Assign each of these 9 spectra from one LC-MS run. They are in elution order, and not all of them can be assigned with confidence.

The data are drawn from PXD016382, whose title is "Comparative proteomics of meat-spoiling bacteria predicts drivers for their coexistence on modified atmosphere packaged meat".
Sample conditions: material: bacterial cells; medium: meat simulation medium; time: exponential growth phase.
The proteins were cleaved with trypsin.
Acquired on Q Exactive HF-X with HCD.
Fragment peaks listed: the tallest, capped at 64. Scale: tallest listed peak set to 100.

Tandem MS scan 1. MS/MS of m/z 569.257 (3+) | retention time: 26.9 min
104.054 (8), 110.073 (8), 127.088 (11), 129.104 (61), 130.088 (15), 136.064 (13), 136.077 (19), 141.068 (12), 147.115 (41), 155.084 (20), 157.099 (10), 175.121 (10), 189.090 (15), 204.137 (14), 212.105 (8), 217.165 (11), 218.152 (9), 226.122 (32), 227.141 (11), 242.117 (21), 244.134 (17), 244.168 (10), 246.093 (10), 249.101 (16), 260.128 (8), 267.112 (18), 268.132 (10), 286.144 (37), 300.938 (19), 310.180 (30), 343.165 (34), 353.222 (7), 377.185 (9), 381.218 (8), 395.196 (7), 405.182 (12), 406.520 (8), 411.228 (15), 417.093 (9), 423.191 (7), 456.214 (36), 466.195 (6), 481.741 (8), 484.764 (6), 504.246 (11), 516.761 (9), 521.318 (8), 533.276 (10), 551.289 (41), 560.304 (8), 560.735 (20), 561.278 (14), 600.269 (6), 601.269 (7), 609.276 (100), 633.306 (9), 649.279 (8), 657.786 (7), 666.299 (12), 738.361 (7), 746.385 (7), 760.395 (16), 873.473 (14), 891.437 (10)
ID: GSVMNP[+15.9949]NDHPHGGGEGK (35%); alternatively GSVMNPNDH[+15.9949]PHGGGEGK (30%); alternatively GSVM[+15.9949]NPNDHPHGGGEGK (5%)
Positional isomers that this scan does not fully resolve.
Ions assigned, assuming the first:
104.054 8 M immonium
110.073 8 H immonium
127.088 11 ?
129.104 61 y1-H2O
130.088 15 y1-NH3
136.064 13 ?
136.077 19 ?
141.068 12 ?
147.115 41 y1
155.084 20 ?
157.099 10 ?
175.121 10 ?
189.090 15 ?
204.137 14 y2
212.105 8 ?
217.165 11 ?
218.152 9 ?
226.122 32 b3-H2O
227.141 11 ?
242.117 21 ?
244.134 17 b3
244.168 10 ?
246.093 10 ?
249.101 16 ?
260.128 8 ?
267.112 18 ?
268.132 10 ?
286.144 37 ?
300.938 19 ?
310.180 30 ?
343.165 34 ?
353.222 7 ?
377.185 9 ?
381.218 8 ?
395.196 7 ?
405.182 12 ?
406.520 8 ?
411.228 15 ?
417.093 9 ?
423.191 7 ?
456.214 36 ?
466.195 6 ?
481.741 8 ?
484.764 6 ?
504.246 11 y6
516.761 9 ?
521.318 8 ?
533.276 10 ?
551.289 41 ?
560.304 8 ?
560.735 20 ?
561.278 14 ?
600.269 6 y12-H2O++
601.269 7 ?
609.276 100 y12++
633.306 9 ?
649.279 8 ?
657.786 7 y13-NH3++
666.299 12 y13++
738.361 7 y8
746.385 7 ?
760.395 16 ?
873.473 14 ?
891.437 10 ?

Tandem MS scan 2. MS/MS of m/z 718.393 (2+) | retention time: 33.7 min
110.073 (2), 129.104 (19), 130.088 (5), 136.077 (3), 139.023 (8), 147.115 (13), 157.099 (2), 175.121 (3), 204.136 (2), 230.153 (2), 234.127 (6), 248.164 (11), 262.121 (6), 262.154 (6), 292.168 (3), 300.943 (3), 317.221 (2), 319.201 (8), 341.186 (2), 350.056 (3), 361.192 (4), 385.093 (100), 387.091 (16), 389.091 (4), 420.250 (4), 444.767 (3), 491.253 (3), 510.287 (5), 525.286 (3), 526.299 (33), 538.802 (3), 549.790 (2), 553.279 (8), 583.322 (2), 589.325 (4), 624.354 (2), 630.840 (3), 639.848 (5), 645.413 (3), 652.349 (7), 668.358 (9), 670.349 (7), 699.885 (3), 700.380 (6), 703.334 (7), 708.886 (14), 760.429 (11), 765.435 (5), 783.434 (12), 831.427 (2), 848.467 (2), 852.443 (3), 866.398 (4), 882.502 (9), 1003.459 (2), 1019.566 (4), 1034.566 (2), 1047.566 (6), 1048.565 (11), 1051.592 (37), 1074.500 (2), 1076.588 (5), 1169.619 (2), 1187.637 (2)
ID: VGTTGHVLSYTATK at M+1 (99%)
Ions assigned:
110.073 2 H immonium
129.104 19 a2
130.088 5 y1-NH3
136.077 3 Y immonium
139.023 8 ?
147.115 13 y1
157.099 2 b2
175.121 3 ?
204.136 2 ?
230.153 2 a3
234.127 6 ?
248.164 11 y2
262.121 6 ?
262.154 6 ?
292.168 3 ?
300.943 3 ?
317.221 2 ?
319.201 8 y3
341.186 2 b4-H2O
350.056 3 ?
361.192 4 ?
385.093 100 ?
387.091 16 ?
389.091 4 ?
420.250 4 y4
444.767 3 ?
491.253 3 ?
510.287 5 y9++
525.286 3 a6
526.299 33 ?
538.802 3 y10++
549.790 2 b11-H2O++
553.279 8 b6
583.322 2 ?
589.325 4 y11++
624.354 2 a7
630.840 3 y12-H2O++
639.848 5 y12++
645.413 3 ?
652.349 7 b7
668.358 9 y13++
670.349 7 y6
699.885 3 ?
700.380 6 ?
703.334 7 ?
708.886 14 parent-H2O++
760.429 11 ?
765.435 5 b8
783.434 12 y7
831.427 2 ?
848.467 2 ?
852.443 3 ?
866.398 4 ?
882.502 9 y8
1003.459 2 ?
1019.566 4 y9
1034.566 2 ?
1047.566 6 ?
1048.565 11 ?
1051.592 37 ?
1074.500 2 ?
1076.588 5 y10
1169.619 2 b12-H2O
1187.637 2 ?

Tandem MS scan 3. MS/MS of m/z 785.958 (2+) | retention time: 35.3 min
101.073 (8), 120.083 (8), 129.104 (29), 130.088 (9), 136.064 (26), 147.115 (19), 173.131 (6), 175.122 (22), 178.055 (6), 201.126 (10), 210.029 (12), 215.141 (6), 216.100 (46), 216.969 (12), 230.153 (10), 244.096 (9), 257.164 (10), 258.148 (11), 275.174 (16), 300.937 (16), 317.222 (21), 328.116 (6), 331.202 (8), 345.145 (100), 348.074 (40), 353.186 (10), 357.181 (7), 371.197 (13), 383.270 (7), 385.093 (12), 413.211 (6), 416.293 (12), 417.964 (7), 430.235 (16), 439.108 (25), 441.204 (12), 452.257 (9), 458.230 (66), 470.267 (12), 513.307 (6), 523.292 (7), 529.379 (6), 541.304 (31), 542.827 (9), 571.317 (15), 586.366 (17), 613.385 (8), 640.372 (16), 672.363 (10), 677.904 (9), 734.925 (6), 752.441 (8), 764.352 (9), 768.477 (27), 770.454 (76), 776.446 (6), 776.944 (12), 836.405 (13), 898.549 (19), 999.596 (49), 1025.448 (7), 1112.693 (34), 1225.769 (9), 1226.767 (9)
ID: TNEIITKPSPTLQK at M+1 (99%)
Ions assigned:
101.073 8 Q immonium
120.083 8 ?
129.104 29 y1-H2O
130.088 9 y1-NH3
136.064 26 ?
147.115 19 y1
173.131 6 ?
175.122 22 ?
178.055 6 ?
201.126 10 ?
210.029 12 ?
215.141 6 int(IT)
216.100 46 b2
216.969 12 ?
230.153 10 int(TK)
244.096 9 int(NE)
257.164 10 y2-H2O
258.148 11 y2-NH3
275.174 16 y2
300.937 16 ?
317.222 21 ?
328.116 6 b3-NH3
331.202 8 ?
345.145 100 b3
348.074 40 ?
353.186 10 ?
357.181 7 int(NEI)
371.197 13 ?
383.270 7 ?
385.093 12 ?
413.211 6 ?
416.293 12 ?
417.964 7 ?
430.235 16 a4
439.108 25 ?
441.204 12 b4-NH3
452.257 9 ?
458.230 66 b4
470.267 12 int(NEII)
513.307 6 ?
523.292 7 ?
529.379 6 ?
541.304 31 b10++
542.827 9 ?
571.317 15 b5
586.366 17 y5
613.385 8 y11++
640.372 16 ?
672.363 10 b6
677.904 9 y12++
734.925 6 y13++
752.441 8 y7-H2O
764.352 9 ?
768.477 27 ?
770.454 76 y7
776.446 6 parent-H2O++
776.944 12 parent-NH3++
836.405 13 ?
898.549 19 y8
999.596 49 y9
1025.448 7 ?
1112.693 34 y10
1225.769 9 y11
1226.767 9 y11 isotope

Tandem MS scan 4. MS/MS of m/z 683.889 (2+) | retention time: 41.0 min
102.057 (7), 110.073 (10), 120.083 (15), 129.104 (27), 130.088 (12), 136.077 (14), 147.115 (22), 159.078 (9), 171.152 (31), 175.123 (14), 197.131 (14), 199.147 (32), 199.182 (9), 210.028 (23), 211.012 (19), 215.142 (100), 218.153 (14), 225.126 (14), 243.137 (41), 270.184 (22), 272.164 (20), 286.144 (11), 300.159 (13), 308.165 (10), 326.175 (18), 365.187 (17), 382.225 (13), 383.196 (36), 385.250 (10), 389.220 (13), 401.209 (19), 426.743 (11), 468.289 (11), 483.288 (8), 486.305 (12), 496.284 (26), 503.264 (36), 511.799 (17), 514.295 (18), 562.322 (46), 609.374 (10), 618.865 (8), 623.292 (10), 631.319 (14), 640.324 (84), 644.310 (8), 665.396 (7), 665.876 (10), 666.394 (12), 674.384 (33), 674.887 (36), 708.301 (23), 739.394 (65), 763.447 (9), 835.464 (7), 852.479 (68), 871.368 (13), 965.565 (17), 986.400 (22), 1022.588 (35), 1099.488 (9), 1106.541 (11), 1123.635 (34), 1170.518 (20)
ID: ELTGLLVHNGNAK at M+1 (99%)
Ions assigned:
102.057 7 a1
110.073 10 H immonium
120.083 15 ?
129.104 27 y1-H2O
130.088 12 y1-NH3
136.077 14 ?
147.115 22 y1
159.078 9 int(TG)
171.152 31 ?
175.123 14 ?
197.131 14 ?
199.147 32 ?
199.182 9 ?
210.028 23 ?
211.012 19 ?
215.142 100 a2
218.153 14 y2
225.126 14 b2-H2O
243.137 41 b2
270.184 22 ?
272.164 20 int(LTG)
286.144 11 ?
300.159 13 ?
308.165 10 ?
326.175 18 b3-H2O
365.187 17 ?
382.225 13 ?
383.196 36 b4-H2O
385.250 10 int(LTGL)
389.220 13 y4
401.209 19 b4
426.743 11 y8++
468.289 11 ?
483.288 8 y9++
486.305 12 ?
496.284 26 b5-H2O
503.264 36 y5
511.799 17 y10++
514.295 18 b5
562.322 46 y11++
609.374 10 b6-H2O
618.865 8 y12++
623.292 10 y6-NH3
631.319 14 ?
640.324 84 y6
644.310 8 ?
665.396 7 ?
665.876 10 ?
666.394 12 ?
674.384 33 parent-H2O++
674.887 36 parent-H2O++ isotope
708.301 23 ?
739.394 65 y7
763.447 9 ?
835.464 7 ?
852.479 68 y8
871.368 13 ?
965.565 17 y9
986.400 22 ?
1022.588 35 y10
1099.488 9 ?
1106.541 11 ?
1123.635 34 y11
1170.518 20 ?

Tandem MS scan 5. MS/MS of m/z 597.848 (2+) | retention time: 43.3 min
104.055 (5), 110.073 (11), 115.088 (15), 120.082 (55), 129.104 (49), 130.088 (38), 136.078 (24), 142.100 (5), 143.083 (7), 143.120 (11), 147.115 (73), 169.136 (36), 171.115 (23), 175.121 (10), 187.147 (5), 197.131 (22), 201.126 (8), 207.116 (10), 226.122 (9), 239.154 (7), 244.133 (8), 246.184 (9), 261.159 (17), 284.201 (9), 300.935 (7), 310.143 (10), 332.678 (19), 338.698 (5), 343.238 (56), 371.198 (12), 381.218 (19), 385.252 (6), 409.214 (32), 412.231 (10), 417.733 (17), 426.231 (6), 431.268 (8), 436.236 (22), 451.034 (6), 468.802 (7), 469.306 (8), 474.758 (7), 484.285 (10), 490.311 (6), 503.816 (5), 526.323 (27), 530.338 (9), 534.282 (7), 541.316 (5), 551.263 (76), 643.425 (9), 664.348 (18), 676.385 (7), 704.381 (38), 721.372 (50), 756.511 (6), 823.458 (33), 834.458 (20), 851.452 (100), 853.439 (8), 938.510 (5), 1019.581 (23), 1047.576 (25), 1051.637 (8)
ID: VRDLGYFPVK at M+1 (99%)
Ions assigned:
104.055 5 ?
110.073 11 ?
115.088 15 ?
120.082 55 F immonium
129.104 49 y1-H2O
130.088 38 y1-NH3
136.078 24 Y immonium
142.100 5 ?
143.083 7 ?
143.120 11 int(LG-CO)
147.115 73 y1
169.136 36 int(PV-CO)
171.115 23 int(LG)
175.121 10 ?
187.147 5 ?
197.131 22 int(PV)
201.126 8 ?
207.116 10 ?
226.122 9 ?
239.154 7 b2-NH3
244.133 8 ?
246.184 9 y2
261.159 17 ?
284.201 9 ?
300.935 7 ?
310.143 10 ?
332.678 19 ?
338.698 5 ?
343.238 56 y3
371.198 12 ?
381.218 19 ?
385.252 6 ?
409.214 32 ?
412.231 10 ?
417.733 17 ?
426.231 6 b7++
431.268 8 ?
436.236 22 ?
451.034 6 ?
468.802 7 ?
469.306 8 ?
474.758 7 b8++
484.285 10 ?
490.311 6 y4
503.816 5 ?
526.323 27 ?
530.338 9 ?
534.282 7 ?
541.316 5 b5
551.263 76 ?
643.425 9 ?
664.348 18 ?
676.385 7 a6
704.381 38 b6
721.372 50 ?
756.511 6 ?
823.458 33 a7
834.458 20 ?
851.452 100 b7
853.439 8 ?
938.510 5 y8
1019.581 23 a9
1047.576 25 b9
1051.637 8 ?

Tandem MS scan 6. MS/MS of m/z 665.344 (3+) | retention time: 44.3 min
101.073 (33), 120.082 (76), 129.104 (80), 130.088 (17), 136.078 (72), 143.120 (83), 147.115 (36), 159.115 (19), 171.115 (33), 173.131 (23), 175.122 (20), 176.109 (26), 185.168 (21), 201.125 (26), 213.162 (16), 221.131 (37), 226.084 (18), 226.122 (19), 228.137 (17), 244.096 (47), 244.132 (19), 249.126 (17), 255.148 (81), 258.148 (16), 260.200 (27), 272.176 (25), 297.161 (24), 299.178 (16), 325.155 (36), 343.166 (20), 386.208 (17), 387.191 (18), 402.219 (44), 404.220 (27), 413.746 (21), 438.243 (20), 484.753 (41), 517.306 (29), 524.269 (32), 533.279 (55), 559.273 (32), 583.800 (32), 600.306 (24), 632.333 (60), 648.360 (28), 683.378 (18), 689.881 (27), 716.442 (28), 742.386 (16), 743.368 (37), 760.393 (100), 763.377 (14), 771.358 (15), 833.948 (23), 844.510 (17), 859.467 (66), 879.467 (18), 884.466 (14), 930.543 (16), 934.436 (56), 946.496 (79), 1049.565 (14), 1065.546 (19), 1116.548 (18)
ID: DKLDQYGNLSVQDIQEK at M+1 (99%)
Ions assigned:
101.073 33 Q immonium
120.082 76 ?
129.104 80 y1-H2O
130.088 17 y1-NH3
136.078 72 Y immonium
143.120 83 ?
147.115 36 y1
159.115 19 ?
171.115 33 ?
173.131 23 ?
175.122 20 ?
176.109 26 ?
185.168 21 ?
201.125 26 ?
213.162 16 ?
221.131 37 ?
226.084 18 ?
226.122 19 b2-H2O
228.137 17 ?
244.096 47 ?
244.132 19 b2
249.126 17 ?
255.148 81 ?
258.148 16 y2-H2O
260.200 27 ?
272.176 25 ?
297.161 24 ?
299.178 16 ?
325.155 36 ?
343.166 20 int(VQD)
386.208 17 y3-H2O
387.191 18 y3-NH3
402.219 44 ?
404.220 27 y3
413.746 21 ?
438.243 20 ?
484.753 41 ?
517.306 29 y4
524.269 32 b9++
533.279 55 ?
559.273 32 b10-NH3++
583.800 32 ?
600.306 24 b5
632.333 60 y5
648.360 28 ?
683.378 18 ?
689.881 27 ?
716.442 28 ?
742.386 16 y6-H2O
743.368 37 y6-NH3
760.393 100 y6
763.377 14 b6
771.358 15 ?
833.948 23 ?
844.510 17 ?
859.467 66 y7
879.467 18 ?
884.466 14 ?
930.543 16 ?
934.436 56 b8
946.496 79 y8
1049.565 14 ?
1065.546 19 ?
1116.548 18 b10-H2O

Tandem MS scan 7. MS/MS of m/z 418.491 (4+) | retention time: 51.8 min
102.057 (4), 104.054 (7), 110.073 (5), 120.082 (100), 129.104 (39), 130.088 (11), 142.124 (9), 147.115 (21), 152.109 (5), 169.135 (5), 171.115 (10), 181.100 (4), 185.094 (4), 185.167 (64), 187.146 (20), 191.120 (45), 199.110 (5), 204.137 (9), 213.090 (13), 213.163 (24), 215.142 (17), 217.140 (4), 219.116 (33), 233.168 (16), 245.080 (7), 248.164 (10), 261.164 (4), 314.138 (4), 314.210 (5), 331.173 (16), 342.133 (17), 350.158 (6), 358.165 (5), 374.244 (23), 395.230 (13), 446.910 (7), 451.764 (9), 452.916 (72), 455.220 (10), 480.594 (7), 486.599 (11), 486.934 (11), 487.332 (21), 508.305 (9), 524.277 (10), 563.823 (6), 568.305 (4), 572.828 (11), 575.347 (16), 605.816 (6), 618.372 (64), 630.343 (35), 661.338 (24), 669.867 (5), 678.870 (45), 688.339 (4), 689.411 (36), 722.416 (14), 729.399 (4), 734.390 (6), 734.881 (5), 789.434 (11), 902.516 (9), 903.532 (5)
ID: VLTPDEILKHEFTK at M+1 (99%)
Ions assigned:
102.057 4 E immonium
104.054 7 ?
110.073 5 H immonium
120.082 100 F immonium
129.104 39 y1-H2O
130.088 11 y1-NH3
142.124 9 ?
147.115 21 y1
152.109 5 ?
169.135 5 ?
171.115 10 int(TP-CO)
181.100 4 int(TP-H2O)
185.094 4 int(PD-CO)
185.167 64 a2
187.146 20 int(LT-CO)
191.120 45 ?
199.110 5 int(TP)
204.137 9 ?
213.090 13 int(PD)
213.163 24 b2
215.142 17 int(LT)
217.140 4 ?
219.116 33 ?
233.168 16 ?
245.080 7 int(DE)
248.164 10 y2
261.164 4 ?
314.138 4 int(TPD)
314.210 5 b3
331.173 16 y5++
342.133 17 int(PDE)
350.158 6 ?
358.165 5 int(DEI)
374.244 23 ?
395.230 13 y3
446.910 7 ?
451.764 9 y7++
452.916 72 y11+++
455.220 10 int(PDEI)
480.594 7 ?
486.599 11 y12+++
486.934 11 y12+++ isotope
487.332 21 ?
508.305 9 y8++
524.277 10 y4
563.823 6 y9-H2O++
568.305 4 int(PDEIL)
572.828 11 y9++
575.347 16 ?
605.816 6 ?
618.372 64 ?
630.343 35 y10++
661.338 24 y5
669.867 5 y11-H2O++
678.870 45 y11++
688.339 4 ?
689.411 36 ?
722.416 14 ?
729.399 4 y12++
734.390 6 ?
734.881 5 ?
789.434 11 y6
902.516 9 y7
903.532 5 ?

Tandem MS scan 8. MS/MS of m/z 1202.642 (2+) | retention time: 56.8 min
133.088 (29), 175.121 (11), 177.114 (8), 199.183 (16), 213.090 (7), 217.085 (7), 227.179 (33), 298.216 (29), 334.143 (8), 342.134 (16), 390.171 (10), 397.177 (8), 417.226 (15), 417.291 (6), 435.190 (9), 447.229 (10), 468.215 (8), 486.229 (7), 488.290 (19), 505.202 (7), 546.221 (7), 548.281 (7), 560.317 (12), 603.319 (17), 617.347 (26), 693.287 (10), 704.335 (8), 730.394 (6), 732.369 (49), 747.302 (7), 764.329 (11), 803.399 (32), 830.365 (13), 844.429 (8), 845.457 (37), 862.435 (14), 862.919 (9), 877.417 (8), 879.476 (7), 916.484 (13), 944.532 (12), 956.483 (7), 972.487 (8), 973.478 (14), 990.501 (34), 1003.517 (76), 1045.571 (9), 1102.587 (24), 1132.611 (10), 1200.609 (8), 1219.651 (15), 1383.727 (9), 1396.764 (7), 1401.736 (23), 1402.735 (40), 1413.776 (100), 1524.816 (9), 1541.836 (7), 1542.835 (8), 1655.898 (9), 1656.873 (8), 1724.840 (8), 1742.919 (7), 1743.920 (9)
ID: ILAFDTSNQPLTVSLAEDNQVK at M+1 (99%)
Ions assigned:
133.088 29 ?
175.121 11 ?
177.114 8 ?
199.183 16 a2
213.090 7 ?
217.085 7 int(DT)
227.179 33 b2
298.216 29 b3
334.143 8 int(AFD)
342.134 16 ?
390.171 10 ?
397.177 8 ?
417.226 15 ?
417.291 6 ?
435.190 9 int(AFDT)
447.229 10 int(LAFD)
468.215 8 ?
486.229 7 ?
488.290 19 y4
505.202 7 ?
546.221 7 ?
548.281 7 ?
560.317 12 b5
603.319 17 y5
617.347 26 ?
693.287 10 ?
704.335 8 ?
730.394 6 ?
732.369 49 y6
747.302 7 ?
764.329 11 ?
803.399 32 y7
830.365 13 ?
844.429 8 b8-H2O
845.457 37 ?
862.435 14 b8
862.919 9 ?
877.417 8 ?
879.476 7 ?
916.484 13 y8
944.532 12 ?
956.483 7 ?
972.487 8 b9-H2O
973.478 14 b9-NH3
990.501 34 b9
1003.517 76 y9
1045.571 9 ?
1102.587 24 y10
1132.611 10 ?
1200.609 8 ?
1219.651 15 ?
1383.727 9 b13-NH3
1396.764 7 ?
1401.736 23 ?
1402.735 40 ?
1413.776 100 y13
1524.816 9 y14-NH3
1541.836 7 y14
1542.835 8 y14 isotope
1655.898 9 ?
1656.873 8 ?
1724.840 8 ?
1742.919 7 y16
1743.920 9 y16 isotope

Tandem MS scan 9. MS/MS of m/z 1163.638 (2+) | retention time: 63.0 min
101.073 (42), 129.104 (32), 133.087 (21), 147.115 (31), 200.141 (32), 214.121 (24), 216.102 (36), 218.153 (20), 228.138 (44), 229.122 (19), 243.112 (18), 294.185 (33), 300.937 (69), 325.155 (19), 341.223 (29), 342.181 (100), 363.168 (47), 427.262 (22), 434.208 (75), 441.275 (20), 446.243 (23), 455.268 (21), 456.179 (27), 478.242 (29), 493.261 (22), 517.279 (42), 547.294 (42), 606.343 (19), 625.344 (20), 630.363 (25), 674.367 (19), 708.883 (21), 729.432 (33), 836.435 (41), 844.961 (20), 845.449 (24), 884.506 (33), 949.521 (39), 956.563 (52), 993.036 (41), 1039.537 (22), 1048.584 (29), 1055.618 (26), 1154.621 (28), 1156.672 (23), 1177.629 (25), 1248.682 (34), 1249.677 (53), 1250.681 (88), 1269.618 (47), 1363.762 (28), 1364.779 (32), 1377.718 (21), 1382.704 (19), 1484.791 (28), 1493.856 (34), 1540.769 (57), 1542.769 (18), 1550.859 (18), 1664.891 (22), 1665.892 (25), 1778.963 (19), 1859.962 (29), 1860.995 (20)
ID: TNFAIIDSVIPDKNVASLMFK at M+3 (80%); alternatively TNFAIIDSVIPDKN[+0.9840]VASLMFK at M+2 (5%)
Deamidation and a 13C precursor both add about 1 Da.
Ions assigned, assuming the first:
101.073 42 ?
129.104 32 y1-H2O
133.087 21 ?
147.115 31 y1
200.141 32 ?
214.121 24 ?
216.102 36 b2
218.153 20 ?
228.138 44 ?
229.122 19 ?
243.112 18 ?
294.185 33 y2
300.937 69 ?
325.155 19 ?
341.223 29 ?
342.181 100 ?
363.168 47 b3
427.262 22 ?
434.208 75 b4
441.275 20 ?
446.243 23 ?
455.268 21 ?
456.179 27 ?
478.242 29 ?
493.261 22 ?
517.279 42 ?
547.294 42 b5
606.343 19 ?
625.344 20 y5
630.363 25 ?
674.367 19 ?
708.883 21 ?
729.432 33 ?
836.435 41 ?
844.961 20 ?
845.449 24 ?
884.506 33 ?
949.521 39 ?
956.563 52 ?
993.036 41 ?
1039.537 22 ?
1048.584 29 ?
1055.618 26 ?
1154.621 28 b11-NH3
1156.672 23 ?
1177.629 25 ?
1248.682 34 ?
1249.677 53 y11
1250.681 88 y11 isotope
1269.618 47 ?
1363.762 28 ?
1364.779 32 ?
1377.718 21 ?
1382.704 19 ?
1484.791 28 ?
1493.856 34 ?
1540.769 57 ?
1542.769 18 ?
1550.859 18 ?
1664.891 22 ?
1665.892 25 ?
1778.963 19 ?
1859.962 29 ?
1860.995 20 ?